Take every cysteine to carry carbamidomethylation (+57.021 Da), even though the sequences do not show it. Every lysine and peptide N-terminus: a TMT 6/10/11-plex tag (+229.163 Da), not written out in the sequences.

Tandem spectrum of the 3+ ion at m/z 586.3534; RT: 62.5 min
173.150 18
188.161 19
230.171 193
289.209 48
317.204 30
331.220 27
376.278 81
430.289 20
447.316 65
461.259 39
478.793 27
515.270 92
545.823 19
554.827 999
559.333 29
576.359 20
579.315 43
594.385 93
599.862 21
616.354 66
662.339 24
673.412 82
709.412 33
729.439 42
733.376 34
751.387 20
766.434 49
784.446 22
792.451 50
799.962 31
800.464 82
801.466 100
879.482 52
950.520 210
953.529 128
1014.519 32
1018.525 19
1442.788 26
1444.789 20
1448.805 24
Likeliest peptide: TVEGIARQPEAK 99%
PTMs: only the fixed ones
Theoretical neutral mass: 1756.0249 Da
Precursor error: +7.7 ppm
Explained intensity: 26%
Backbone bonds with an ion: 10 of 11
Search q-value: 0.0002
Protein: ATP synthase subunit c (atpE, B8FZ39)
Species: Desulfitobacterium hafniense
Stretches of unproven order: A6-R7
Assignments: 376.278 = y1 | 447.316 = y2 | 576.359 = y3 | 673.412 = y4 | 801.466 = y5 | 599.862 = y9(2+) | 331.220 = b1 | 430.289 = b2 | 559.333 = b3 | 616.354 = b4 | 729.439 = b5 | 478.793 = b7(2+) | 784.446 = y5-NH3 | 230.171 = cleaved tag

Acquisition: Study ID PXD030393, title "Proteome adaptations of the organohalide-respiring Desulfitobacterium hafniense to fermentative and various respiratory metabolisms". In terms of species, the sample is from Desulfitobacterium hafniense DCB-2. Sample conditions: strain: DCB-2; material: cells; extract: OFF-Gel peptide fraction; fraction: 07. The protease used was trypsin. Note that the data were acquired on Orbitrap Fusion Lumos with HCD fragmentation.